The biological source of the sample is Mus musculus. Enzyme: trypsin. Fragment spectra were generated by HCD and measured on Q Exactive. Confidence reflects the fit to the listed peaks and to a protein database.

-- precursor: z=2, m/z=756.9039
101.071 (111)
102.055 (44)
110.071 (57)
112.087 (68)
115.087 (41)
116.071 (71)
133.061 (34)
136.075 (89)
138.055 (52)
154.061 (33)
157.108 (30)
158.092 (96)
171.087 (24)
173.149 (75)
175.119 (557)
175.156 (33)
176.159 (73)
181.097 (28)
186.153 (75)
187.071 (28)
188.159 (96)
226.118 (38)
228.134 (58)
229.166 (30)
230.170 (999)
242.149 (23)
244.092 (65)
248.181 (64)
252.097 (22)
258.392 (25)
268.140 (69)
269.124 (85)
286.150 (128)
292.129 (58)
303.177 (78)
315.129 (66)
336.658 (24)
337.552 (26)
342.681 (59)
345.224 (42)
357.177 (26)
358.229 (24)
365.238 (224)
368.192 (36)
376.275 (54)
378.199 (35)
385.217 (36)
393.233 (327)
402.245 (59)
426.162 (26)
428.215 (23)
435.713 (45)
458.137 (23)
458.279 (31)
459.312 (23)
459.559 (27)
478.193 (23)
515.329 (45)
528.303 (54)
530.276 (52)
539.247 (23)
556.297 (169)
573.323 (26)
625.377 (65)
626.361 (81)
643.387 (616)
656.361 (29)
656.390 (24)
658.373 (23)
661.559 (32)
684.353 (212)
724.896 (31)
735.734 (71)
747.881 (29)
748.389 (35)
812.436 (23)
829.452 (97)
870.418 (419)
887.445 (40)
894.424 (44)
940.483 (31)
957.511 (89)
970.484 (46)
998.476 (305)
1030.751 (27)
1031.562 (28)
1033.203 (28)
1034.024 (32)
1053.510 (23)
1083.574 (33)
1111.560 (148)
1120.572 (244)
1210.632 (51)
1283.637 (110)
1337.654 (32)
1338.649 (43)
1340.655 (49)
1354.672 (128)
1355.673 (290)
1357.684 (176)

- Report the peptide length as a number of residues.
  Residue count: 10.

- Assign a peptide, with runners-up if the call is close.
    [TMT6plex]-YYQADQLVQR | near certain, 99%

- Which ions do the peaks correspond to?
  {"101.071": "Q immonium", "112.087": "R-17 immonium", "136.075": "Y immonium", "157.108": "y1-18", "158.092": "y1-17", "175.119": "y1", "187.071": "int. AD", "228.134": "int. VQ", "230.170": "whole tag", "242.149": "int. QL", "244.092": "int. DQ", "286.150": "y2-17", "292.129": "int. YQ", "303.177": "y2", "315.129": "int. QAD", "357.177": "int. DQL", "365.238": "a1", "385.217": "y3-17", "393.233": "b1", "402.245": "y3", "428.215": "int. ADQL", "478.193": "int. YQAD", "515.329": "y4", "528.303": "a2", "556.297": "b2", "626.361": "y5-17", "643.387": "y5", "656.361": "a3", "684.353": "b3", "748.389": "prec-17^2", "829.452": "y7", "870.418": "b5", "940.483": "y8-17", "957.511": "y8", "970.484": "a6", "998.476": "b6", "1111.560": "b7", "1120.572": "y9", "1210.632": "b8"}

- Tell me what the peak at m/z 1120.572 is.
  The m/z 1120.572 peak is y9, meaning the last 9 residues (YQADQLVQR), charge 1+.